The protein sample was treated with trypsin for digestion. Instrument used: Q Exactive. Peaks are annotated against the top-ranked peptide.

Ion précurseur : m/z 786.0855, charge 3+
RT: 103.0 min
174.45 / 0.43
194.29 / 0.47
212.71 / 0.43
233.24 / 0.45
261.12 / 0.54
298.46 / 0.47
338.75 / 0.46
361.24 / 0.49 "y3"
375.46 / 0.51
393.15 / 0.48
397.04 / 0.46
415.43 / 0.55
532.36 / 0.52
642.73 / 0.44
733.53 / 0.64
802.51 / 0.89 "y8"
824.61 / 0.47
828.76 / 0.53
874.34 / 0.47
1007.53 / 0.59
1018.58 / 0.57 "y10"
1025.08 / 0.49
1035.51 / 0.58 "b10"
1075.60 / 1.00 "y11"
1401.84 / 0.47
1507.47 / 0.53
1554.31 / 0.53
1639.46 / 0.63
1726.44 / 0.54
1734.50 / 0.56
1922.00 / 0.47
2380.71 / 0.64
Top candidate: TSAGYNLTNLFVGSEGTLGIITK
Confidence in the match: tentative
Neutral mass: 2355.235 Da